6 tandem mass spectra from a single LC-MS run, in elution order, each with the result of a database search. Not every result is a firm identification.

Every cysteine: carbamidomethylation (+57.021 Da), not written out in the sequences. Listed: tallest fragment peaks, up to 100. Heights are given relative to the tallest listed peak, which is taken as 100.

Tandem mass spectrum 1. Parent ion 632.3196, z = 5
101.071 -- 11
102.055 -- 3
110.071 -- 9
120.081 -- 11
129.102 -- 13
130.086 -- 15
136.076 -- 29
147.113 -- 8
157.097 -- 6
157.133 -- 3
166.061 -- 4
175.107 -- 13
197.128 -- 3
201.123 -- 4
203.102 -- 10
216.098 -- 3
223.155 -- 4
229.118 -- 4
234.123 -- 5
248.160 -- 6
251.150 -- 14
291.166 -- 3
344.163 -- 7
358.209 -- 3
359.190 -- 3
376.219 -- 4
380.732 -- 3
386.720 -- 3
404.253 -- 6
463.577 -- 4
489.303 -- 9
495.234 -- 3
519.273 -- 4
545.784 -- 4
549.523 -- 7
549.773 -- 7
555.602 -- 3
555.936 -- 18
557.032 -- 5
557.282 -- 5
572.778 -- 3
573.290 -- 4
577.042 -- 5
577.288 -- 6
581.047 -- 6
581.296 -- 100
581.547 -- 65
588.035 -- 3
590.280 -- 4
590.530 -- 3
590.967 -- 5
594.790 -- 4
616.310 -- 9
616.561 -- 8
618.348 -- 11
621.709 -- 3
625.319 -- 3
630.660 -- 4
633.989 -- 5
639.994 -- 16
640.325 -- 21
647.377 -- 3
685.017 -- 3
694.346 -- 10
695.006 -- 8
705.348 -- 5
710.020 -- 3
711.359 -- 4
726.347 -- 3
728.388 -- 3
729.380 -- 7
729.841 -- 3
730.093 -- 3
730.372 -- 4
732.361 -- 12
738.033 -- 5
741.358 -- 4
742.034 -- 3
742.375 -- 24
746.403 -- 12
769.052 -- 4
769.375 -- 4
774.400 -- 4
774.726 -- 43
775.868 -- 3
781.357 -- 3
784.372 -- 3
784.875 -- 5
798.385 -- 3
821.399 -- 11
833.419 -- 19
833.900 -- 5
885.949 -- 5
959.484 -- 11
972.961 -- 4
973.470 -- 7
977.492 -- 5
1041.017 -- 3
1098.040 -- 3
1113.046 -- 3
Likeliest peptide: LHSQIRQLQHDREEFYNQSQELQTK selected as M+2
Reliability: probable
Mods: none
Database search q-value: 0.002
Protein match: Hamartin (TSC1, Q92574)
Residues: 775-799
Fragment matches: y1 = 147.11 | y2 = 248.16 | y3 = 376.22 | y4 = 489.30 | y5 = 618.35 | y6 = 746.40 | b2 = 251.15 | b14 2+ = 885.95 | b14 3+ = 590.97 | b15 2+ = 959.48 | b15 3+ = 639.99 | b16 2+ = 1041.02 | b16 3+ = 694.35 | b17 2+ = 1098.04 | b17 3+ = 732.36 | y1-H2O = 129.10 | y1-NH3 = 130.09 | y3-H2O = 358.21 | y3-NH3 = 359.19 | y6-H2O = 728.39 | y6-NH3 = 729.38 | a2 = 223.16 | immonium Q = 101.07 | immonium E = 102.06 | immonium H = 110.07 | immonium F = 120.08 | immonium Y = 136.08 | b15 3+ iso1 = 640.33

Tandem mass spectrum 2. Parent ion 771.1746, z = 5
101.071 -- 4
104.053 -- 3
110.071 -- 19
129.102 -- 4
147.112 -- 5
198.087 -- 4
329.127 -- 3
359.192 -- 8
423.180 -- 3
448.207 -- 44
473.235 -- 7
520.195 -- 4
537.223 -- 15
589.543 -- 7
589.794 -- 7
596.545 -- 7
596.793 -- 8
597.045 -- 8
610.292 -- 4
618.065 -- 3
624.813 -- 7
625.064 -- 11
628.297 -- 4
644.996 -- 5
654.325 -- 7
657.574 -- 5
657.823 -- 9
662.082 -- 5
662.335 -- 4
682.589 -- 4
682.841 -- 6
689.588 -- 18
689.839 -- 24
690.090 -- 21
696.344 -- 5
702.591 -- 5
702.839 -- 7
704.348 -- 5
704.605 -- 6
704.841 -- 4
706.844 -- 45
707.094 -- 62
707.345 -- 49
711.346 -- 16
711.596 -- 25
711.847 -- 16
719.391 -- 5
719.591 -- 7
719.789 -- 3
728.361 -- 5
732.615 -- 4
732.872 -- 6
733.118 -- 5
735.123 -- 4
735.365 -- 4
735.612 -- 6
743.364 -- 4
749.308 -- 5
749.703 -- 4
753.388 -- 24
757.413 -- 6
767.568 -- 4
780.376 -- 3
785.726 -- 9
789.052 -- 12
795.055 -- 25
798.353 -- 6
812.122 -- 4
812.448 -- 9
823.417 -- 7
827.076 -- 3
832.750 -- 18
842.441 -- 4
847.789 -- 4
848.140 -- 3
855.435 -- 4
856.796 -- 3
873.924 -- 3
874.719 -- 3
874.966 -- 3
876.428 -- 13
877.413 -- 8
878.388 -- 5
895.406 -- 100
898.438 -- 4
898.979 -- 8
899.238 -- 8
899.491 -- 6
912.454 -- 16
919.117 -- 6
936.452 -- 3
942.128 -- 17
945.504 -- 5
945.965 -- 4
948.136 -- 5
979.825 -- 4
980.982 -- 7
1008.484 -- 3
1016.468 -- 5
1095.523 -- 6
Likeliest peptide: LSDGRLRVGYVSSDFGNHPTSHLMQSIPGMHNPDK selected as M+2
Reliability: favoured
Runners-up: LSDGRLRVGYVSSDFGNHPTSHLMQ(deam)SIPGMHNPDK selected as M+1 [outside chance]
The 1 Da shift has two readings: isotope or deamidation.
Protein match: UDP-N-acetylglucosamine--peptide N-acetylglucosaminyltransferase 110 kDa subunit (OGT, O15294)
Residues: 551-585
Fragment matches (top candidate): y1 = 147.11 | y3 = 359.19 | y4 = 473.24 | y5 = 610.29 | y7 = 798.35 | y8 = 895.41 | y8 2+ = 448.21 | y9 = 1008.48 | y10 = 1095.52 | b14 2+ = 753.39 | b16 2+ = 855.44 | b17 2+ = 912.45 | b18 2+ = 980.98 | b18 3+ = 654.33 | b22 3+ = 795.06 | b23 3+ = 832.75 | b24 3+ = 876.43 | b25 3+ = 919.12 | y1-H2O = 129.10 | y8-NH3 = 878.39 | y17-H2O 2+ = 936.45 | internal PGMH = 423.18 | internal PGMHN = 537.22 | immonium Q = 101.07 | immonium M = 104.05 | immonium H = 110.07

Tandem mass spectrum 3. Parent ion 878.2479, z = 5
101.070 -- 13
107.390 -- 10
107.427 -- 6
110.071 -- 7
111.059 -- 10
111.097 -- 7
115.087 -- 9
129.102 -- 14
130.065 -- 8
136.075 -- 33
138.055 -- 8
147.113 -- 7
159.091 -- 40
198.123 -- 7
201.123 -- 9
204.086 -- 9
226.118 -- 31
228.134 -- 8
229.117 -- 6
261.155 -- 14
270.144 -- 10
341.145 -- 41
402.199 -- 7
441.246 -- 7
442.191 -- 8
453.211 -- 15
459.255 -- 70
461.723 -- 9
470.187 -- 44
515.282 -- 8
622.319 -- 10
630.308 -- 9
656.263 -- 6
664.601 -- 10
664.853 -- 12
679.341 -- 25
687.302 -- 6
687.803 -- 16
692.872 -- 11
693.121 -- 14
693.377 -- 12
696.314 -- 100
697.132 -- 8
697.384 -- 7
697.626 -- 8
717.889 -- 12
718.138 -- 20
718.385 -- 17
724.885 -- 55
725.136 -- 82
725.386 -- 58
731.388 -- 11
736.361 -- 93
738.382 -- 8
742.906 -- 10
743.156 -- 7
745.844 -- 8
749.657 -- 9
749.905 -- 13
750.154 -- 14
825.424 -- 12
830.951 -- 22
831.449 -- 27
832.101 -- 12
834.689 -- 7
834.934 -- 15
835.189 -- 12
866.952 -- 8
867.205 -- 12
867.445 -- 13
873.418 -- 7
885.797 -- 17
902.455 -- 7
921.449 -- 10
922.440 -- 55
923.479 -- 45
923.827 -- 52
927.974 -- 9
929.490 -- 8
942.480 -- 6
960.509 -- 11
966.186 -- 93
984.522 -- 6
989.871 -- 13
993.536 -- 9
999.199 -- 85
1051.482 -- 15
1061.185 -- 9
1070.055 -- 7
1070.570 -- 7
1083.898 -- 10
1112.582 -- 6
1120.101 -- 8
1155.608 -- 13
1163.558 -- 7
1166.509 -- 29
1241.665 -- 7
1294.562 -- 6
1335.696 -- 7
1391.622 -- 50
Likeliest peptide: SSLNLDKPLLHQDAKPALRPCHYLQVPQDEWGGYPTGGK selected as M+1
Reliability: secure
Mods: only the fixed ones
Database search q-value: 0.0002
Protein match: Disks large-associated protein 2 (DLGAP2, Q9P1A6)
Residues: 385-423
Fragment matches: y1 = 147.11 | y3 = 261.16 | y5 = 459.26 | y6 = 622.32 | y7 = 679.34 | y8 = 736.36 | y9 = 922.44 | y9 2+ = 461.72 | y10 = 1051.48 | y11 = 1166.51 | y12 = 1294.56 | y13 = 1391.62 | y13 2+ = 696.31 | y14 2+ = 745.84 | b4 = 402.20 | b5 = 515.28 | b6 = 630.31 | b13 2+ = 731.39 | b15 2+ = 830.95 | b22 3+ = 831.45 | b23 3+ = 885.80 | b25 3+ = 966.19 | b26 3+ = 999.20 | b29 3+ = 1112.58 | y1-H2O = 129.10 | y5-H2O = 441.25 | y9-NH3 2+ = 453.21 | y13-H2O 2+ = 687.30 | y13-NH3 2+ = 687.80 | b3-H2O = 270.14 | internal PQ-CO = 198.12 | internal SL = 201.12 | internal PQ = 226.12 | internal LN = 228.13 | internal LD = 229.12 | internal PQD = 341.15 | internal PQDE = 470.19 | internal PQDEW = 656.26 | immonium Q = 101.07 | immonium H = 110.07 | immonium Y = 136.08 | immonium W = 159.09

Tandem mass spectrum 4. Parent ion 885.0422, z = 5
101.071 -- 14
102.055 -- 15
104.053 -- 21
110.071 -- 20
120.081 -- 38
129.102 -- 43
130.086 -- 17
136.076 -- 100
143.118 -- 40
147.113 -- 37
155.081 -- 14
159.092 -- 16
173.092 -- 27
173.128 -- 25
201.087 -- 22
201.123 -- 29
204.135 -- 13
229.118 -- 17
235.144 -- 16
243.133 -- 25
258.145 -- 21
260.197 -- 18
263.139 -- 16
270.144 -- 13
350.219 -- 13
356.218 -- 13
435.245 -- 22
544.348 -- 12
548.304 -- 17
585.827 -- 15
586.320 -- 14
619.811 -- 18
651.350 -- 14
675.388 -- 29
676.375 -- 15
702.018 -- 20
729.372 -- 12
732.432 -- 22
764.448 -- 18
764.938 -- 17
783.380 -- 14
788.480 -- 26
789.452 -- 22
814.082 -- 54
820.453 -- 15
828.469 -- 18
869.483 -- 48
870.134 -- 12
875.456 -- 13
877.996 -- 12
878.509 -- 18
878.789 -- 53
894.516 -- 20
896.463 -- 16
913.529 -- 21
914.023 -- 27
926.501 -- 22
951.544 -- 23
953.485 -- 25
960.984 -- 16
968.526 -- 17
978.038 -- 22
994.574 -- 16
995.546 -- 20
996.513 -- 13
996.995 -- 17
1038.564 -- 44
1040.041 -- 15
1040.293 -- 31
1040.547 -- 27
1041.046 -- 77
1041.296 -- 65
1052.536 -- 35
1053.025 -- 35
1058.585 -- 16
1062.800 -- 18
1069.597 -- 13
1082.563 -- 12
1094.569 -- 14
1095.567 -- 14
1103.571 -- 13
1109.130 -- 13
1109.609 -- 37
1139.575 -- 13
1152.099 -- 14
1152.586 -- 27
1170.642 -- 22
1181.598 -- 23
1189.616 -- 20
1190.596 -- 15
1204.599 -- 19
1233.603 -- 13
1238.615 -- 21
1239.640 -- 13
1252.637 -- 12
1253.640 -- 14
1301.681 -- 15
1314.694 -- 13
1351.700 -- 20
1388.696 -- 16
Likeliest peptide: AESLQVTRGDFLASLENDIKPAFGTNQEDYASYIMNGIIK selected as M+2
Reliability: uncertain
Runners-up: AESLQVTRGDFLASLEN(deam)DIKPAFGTNQEDYASYIMNGIIK selected as M+1 [outside chance]; AESLQVTRGDFLASLENDIKPAFGTN(deam)QEDYASYIMNGIIK selected as M+1 [outside chance]
The 1 Da shift has two readings: isotope or deamidation.
Protein match: Vesicle-fusing ATPase (NSF, P46459)
Residues: 470-509
Fragment matches (top candidate): y1 = 147.11 | y2 = 260.20 | y5 = 544.35 | y6 = 675.39 | y7 = 788.48 | y8 = 951.54 | y9 = 1038.56 | y10 = 1109.61 | b2 = 201.09 | b7 = 729.37 | b11 = 1204.60 | b13 = 1388.70 | b20 2+ = 1094.57 | y1-H2O = 129.10 | y1-NH3 = 130.09 | a2 = 173.09 | immonium Q = 101.07 | immonium E = 102.06 | immonium M = 104.05 | immonium F = 120.08 | immonium Y = 136.08

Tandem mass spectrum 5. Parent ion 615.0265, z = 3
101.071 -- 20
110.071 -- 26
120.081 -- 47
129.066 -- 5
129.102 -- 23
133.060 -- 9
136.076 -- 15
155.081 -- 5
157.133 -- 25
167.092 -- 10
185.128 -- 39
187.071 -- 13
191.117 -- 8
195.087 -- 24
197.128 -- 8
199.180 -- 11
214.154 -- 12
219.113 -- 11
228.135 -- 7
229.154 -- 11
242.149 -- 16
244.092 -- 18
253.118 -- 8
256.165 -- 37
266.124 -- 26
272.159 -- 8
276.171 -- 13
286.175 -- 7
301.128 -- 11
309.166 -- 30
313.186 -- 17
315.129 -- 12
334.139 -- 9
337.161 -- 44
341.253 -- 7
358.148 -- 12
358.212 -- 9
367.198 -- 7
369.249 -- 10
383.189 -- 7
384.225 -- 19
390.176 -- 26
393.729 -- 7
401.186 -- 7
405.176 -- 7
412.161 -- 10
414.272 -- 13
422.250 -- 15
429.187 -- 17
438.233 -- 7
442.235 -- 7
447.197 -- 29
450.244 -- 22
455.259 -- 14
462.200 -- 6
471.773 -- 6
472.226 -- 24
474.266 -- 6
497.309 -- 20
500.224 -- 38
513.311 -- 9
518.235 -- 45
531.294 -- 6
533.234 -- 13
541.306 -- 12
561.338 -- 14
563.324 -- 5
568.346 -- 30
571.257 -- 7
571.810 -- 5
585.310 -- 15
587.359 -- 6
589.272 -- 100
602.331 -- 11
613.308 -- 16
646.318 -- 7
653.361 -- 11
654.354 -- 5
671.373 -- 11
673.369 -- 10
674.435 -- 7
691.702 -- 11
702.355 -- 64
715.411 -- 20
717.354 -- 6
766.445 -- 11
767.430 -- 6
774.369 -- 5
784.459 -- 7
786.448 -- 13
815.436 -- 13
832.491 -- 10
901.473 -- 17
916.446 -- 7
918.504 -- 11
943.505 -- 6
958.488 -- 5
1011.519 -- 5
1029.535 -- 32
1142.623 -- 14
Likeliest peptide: QIASLTGLVQSALFKGPI
Reliability: secure
Mods: none
Precursor mass error: -2.1 ppm
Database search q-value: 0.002
Protein match: Sickle tail protein homolog (KIAA1217, Q5T5P2)
Residues: 569-586
Cleavage: one end was not made by the enzyme
Fragment matches: y2 = 229.15 | y3 = 286.18 | y4 = 414.27 | y5 = 561.34 | y8 = 832.49 | b2 = 242.15 | b3 = 313.19 | b7 = 671.37 | b8 = 784.46 | y9-H2O 2+ = 471.77 | b4-NH3 = 383.19 | b7-H2O = 653.36 | b7-NH3 = 654.35 | b8-H2O = 766.45 | b8-NH3 = 767.43 | a1 = 101.07 | a2 = 214.15 | immonium F = 120.08

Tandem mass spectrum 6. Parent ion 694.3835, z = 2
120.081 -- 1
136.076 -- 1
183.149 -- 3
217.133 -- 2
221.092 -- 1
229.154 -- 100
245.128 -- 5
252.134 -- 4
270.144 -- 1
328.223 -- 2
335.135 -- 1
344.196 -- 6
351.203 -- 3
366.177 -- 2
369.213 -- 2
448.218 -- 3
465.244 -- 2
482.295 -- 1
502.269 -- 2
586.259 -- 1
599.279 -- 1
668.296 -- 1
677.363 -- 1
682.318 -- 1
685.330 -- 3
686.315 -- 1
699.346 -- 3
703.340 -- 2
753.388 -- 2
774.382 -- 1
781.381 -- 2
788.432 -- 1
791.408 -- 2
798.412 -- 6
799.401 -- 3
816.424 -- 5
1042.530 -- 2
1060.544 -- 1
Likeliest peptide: IGYNPATVPFVPI
Reliability: probable
Mods: none
Precursor mass error: -1.6 ppm
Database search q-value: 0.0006
Protein match: Elongation factor 1-alpha 2 (EEF1A2, Q05639)
Residues: 181-193
Cleavage: one end was not made by the enzyme
Fragment matches: y2 = 229.15 | y3 = 328.22 | b4 = 448.22 | b8 = 816.42 | b10 = 1060.54 | b6-NH3 = 599.28 | b7-H2O = 699.35 | b8-H2O = 798.41 | b8-NH3 = 799.40 | b10-H2O = 1042.53 | a8 = 788.43 | internal PF-CO = 217.13 | internal GY = 221.09 | internal PF = 245.13 | internal PAT-H2O = 252.13 | internal PAT = 270.14 | internal GYN = 335.14 | internal VPF = 344.20 | internal PATV = 369.21 | immonium F = 120.08 | immonium Y = 136.08

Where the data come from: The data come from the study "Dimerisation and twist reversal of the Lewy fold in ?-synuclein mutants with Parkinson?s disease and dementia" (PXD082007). Biological source: Homo sapiens. Recorded for this sample: material: brain; extract: sarkosyl-insoluble fraction; method: label-free LC-MS/MS, Q Exactive Plus. Digestion enzyme: trypsin. Fragmentation was done with HCD.